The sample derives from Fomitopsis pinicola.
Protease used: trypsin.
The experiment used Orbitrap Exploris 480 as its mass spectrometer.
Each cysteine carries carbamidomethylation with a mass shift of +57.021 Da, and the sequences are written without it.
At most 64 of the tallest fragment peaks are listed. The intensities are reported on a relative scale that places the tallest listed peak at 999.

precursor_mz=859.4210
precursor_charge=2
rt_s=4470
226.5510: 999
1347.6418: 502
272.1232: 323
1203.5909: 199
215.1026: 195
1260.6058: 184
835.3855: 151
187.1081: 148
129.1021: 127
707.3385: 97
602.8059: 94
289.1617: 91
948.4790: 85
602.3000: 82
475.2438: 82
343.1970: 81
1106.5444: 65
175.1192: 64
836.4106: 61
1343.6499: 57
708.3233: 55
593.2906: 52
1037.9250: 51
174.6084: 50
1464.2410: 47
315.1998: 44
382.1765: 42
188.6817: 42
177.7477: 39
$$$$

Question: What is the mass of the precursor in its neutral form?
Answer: It is 1716.827 Da, since (m/z − 1.00728) × 2 gives that value.

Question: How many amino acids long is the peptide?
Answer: Number of residues: 16.

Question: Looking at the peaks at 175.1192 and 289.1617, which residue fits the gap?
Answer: Peak-to-peak difference 114.0425; matches asparagine (N), residue mass 114.0429.

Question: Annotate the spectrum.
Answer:
175.1192 → y1
187.1081 → a2
215.1026 → b2
272.1232 → b3
289.1617 → y2
343.1970 → int(TLQ)
475.2438 → y3
593.2906 → y10-18^2
602.3000 → y10^2
602.8059 → y10^2 isotope
707.3385 → y5
835.3855 → y6
948.4790 → y7
1106.5444 → y9
1203.5909 → y10
1260.6058 → y11
1347.6418 → y12

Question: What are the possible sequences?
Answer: DVGVSGPGTLQTMWNR - secure, 99%

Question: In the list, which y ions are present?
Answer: y1, y2, y3, y5, y6, y7, y9, y10, y11 and y12.

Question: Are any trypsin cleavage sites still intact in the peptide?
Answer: It has none.

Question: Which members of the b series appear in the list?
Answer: b2 and b3.

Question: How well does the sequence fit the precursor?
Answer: The calculated m/z is 859.4200, so the error is +1.2 ppm.